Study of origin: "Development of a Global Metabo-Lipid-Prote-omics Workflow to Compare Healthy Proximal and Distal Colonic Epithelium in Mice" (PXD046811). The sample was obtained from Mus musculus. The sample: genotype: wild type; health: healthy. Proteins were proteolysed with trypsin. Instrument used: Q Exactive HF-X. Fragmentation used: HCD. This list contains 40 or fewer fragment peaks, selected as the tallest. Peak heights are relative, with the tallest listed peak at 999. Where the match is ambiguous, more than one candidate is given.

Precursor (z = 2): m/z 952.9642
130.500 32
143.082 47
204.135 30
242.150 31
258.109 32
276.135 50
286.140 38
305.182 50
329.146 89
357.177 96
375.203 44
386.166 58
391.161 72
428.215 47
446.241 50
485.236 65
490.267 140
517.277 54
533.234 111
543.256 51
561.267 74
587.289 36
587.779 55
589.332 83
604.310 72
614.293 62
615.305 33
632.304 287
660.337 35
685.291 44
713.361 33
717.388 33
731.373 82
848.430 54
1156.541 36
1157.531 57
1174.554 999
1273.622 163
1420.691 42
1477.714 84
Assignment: AAVDAGFVPNDMQVGQTGK 99%
Modifications: none | Monoisotopic mass: 1903.9098 Da | Precursor error: +2.1 ppm | Intensity explained: 80% | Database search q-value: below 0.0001 | Stretches of unproven order: P9-D11, G15-Q16, G18-K19
Fragment assignments: 204.135 y2 | 305.182 y3 | 490.267 y5 | 589.332 y6 | 717.388 y7 | 848.430 y8 | 1174.554 y11 | 587.779 y11++ | 1273.622 y12 | 1420.691 y13 | 1477.714 y14 | 143.082 b2 | 242.150 b3 | 357.177 b4 | 428.215 b5 | 485.236 b6 | 632.304 b7 | 731.373 b8 | 1156.541 y11-H2O | 1157.531 y11-NH3 | 614.293 b7-H2O | 713.361 b8-H2O | 604.310 a7 | 276.135 int AGF | 286.140 int AVD | 375.203 int AGFV | 391.161 int DAGF